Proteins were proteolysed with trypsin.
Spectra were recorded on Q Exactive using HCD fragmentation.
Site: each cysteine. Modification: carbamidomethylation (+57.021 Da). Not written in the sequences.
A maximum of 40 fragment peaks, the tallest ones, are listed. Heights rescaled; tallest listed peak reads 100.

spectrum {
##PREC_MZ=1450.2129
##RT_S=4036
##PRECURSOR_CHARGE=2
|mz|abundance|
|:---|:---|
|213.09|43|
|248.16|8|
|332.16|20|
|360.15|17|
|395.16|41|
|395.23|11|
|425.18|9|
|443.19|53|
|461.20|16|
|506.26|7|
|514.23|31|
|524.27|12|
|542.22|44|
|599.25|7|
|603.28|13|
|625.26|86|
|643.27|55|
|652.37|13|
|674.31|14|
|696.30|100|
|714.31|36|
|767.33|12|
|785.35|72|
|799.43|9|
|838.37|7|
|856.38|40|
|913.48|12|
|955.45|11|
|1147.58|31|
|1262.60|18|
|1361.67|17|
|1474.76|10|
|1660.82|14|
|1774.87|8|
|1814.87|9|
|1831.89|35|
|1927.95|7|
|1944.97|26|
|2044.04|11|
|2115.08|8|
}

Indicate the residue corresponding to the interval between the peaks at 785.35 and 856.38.
For a gap of 71.03, the match is alanine (A), with residue mass 71.04.

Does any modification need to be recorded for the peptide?
Yes, record cyclisation to pyroglutamate on the N-terminus.

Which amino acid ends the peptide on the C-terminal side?
K, that is, lysine.

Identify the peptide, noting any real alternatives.
[Gln->pyro-Glu]-QAPDFTAAAVLGNGEIVDSFNFKEFTK
Posterior probability: 0.99
Also possible: none found

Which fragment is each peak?
696.30 b7-H2O; 625.26 b6-H2O; 785.35 b8; 643.27 b6; 542.22 b5; 213.09 internal PD; 395.16 b4; 856.38 b9; 714.31 b7; 1831.89 y16; 1147.58 y9; 514.23 a5; 1944.97 y17; 1262.60 y10; 1361.67 y11; 360.15 internal PDF; 461.20 internal PDFT; 1660.82 y14; 652.37 y5; 603.28 internal PDFTAA; 913.48 y7; 767.33 b8-H2O; 524.27 y4; 395.23 y3; 2044.04 y18; 955.45 b10; 1474.76 y12; 799.43 y6; 1814.87 y16-NH3; 248.16 y2; 2115.08 y19; 1774.87 y15; 838.37 b9-H2O; 1927.95 y17-NH3; 506.26 y4-H2O

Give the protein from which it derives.
Thioredoxin peroxidase (VSAL_I2441, B6EK71), residues 7 to 33.

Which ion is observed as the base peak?
m/z 696.30, ion b7-H2O, the first 7 residues (QAPDFTA), charge 1+ after loss of water.